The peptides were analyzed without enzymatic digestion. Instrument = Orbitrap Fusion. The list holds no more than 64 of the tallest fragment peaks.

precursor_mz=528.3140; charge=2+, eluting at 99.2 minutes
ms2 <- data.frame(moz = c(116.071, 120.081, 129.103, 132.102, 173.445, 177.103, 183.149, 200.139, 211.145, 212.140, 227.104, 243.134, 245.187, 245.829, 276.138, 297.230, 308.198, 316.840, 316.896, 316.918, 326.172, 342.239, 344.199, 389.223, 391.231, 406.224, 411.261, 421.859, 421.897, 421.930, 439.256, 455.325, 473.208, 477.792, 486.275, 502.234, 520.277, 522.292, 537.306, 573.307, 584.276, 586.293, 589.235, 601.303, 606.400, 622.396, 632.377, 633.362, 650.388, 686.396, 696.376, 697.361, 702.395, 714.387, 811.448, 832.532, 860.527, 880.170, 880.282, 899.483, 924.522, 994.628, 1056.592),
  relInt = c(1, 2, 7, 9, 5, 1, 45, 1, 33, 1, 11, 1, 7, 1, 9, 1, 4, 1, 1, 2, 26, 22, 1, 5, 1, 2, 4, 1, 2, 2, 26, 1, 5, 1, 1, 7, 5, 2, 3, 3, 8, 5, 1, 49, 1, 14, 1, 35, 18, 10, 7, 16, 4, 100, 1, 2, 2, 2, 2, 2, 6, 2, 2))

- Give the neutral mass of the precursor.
  The neutral mass is 1054.613 Da, from (m/z − 1.00728) × 2.

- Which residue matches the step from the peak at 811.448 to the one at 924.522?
  The spacing of 113.074 matches leucine or isoleucine (L/I), whose residue mass is 113.084.

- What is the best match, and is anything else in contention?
  KM[Oxidation]PEVIPIL
Confidence: near certain, 99%

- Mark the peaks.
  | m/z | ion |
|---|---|
| 714.39 | b6 |
| 601.30 | b5 |
| 183.15 | int(IP-CO) |
| 211.15 | int(IP) |
| 439.26 | int(PEVI) |
| 326.17 | int(PEV) |
| 342.24 | y3 |
| 650.39 | b6-CH4SO |
| 697.36 | b6-NH3 |
| 227.10 | int(PE) |
| 686.40 | a6 |
| 276.14 | b2 |
| 132.10 | y1 |
| 584.28 | b5-NH3 |
| 502.23 | b4 |
| 696.38 | b6-H2O |
| 245.19 | y2 |
| 924.52 | b8 |
| 473.21 | int(M[Oxidation]PEV) |
| 573.31 | a5 |
| 537.31 | b5-CH4SO |
| 860.53 | b8-CH4SO |
| 406.22 | b7 2+ |
| 811.45 | b7 |
| 212.14 | b2-CH4SO |
| 455.33 | y4 |

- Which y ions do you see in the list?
  y1, y2, y3 and y4.

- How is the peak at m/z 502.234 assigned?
  What appears at m/z 502.234 is b4, namely the first 4 residues (KMPE), charge 1+.